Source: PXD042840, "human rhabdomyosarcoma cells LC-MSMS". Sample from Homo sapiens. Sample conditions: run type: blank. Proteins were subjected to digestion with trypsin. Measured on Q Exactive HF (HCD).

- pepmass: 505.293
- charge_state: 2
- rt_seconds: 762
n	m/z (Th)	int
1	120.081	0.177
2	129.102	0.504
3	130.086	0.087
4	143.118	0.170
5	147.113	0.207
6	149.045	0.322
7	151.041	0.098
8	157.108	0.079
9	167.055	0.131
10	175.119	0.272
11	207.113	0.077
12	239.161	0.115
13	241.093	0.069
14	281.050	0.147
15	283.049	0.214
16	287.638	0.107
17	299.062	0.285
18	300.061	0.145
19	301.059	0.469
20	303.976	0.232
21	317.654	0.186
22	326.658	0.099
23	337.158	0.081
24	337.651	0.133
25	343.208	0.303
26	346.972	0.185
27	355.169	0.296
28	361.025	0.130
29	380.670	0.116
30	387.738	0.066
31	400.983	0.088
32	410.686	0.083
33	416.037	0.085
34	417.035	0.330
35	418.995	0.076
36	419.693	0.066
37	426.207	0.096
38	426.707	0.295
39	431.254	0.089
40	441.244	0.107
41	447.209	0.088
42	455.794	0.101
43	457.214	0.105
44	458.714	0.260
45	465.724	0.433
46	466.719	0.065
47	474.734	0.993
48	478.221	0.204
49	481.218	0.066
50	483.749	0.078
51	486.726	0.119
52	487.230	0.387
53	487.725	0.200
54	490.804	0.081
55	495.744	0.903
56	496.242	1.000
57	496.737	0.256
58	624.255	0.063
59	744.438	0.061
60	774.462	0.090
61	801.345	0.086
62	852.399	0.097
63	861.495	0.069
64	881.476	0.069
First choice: KHQINIEK, 65%
Measured neutral mass: 1008.571 Da
Peak identities: 129.102 y1-H2O, 130.086 y1-NH3, 147.113 y1, 441.244 y7++, 744.438 y6, 881.476 y7